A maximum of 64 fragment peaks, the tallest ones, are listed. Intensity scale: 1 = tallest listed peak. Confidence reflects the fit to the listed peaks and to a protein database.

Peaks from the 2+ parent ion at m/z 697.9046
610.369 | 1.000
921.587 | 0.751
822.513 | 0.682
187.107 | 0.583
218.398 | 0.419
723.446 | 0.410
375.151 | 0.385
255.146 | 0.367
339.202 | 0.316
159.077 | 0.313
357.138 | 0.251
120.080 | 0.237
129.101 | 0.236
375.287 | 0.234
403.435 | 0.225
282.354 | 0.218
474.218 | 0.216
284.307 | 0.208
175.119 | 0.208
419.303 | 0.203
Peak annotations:
m/z 175.119: y1 +R
m/z 610.369: y6
m/z 723.446: y7 +I
m/z 822.513: y8 +V
m/z 921.587: y9 +V
m/z 159.077: b2 +TG
m/z 375.151: b4 +TD
m/z 474.218: b5 +V
m/z 255.146: y2-NH3
m/z 357.138: b4-H2O
m/z 339.202: internal IPAG
Putative peptide: TGTDVVVIPAGIPR
Chance of being right: 0.99
Modifications: none | Chemical formula: C62H107N17O19 | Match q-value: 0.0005 | Observed mass: 1393.795 Da | Termini: one end was not made by the enzyme | Order not fixed by the main ion series: T1-G2, T3-D4, P9-P13

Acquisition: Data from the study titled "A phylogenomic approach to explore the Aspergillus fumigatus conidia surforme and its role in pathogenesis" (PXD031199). Sample details: material: conidial surface peptides (trypsin shaving); medium: potato dextrose agar. Peptides were produced with trypsin as the protease. MS used: Q Exactive HF.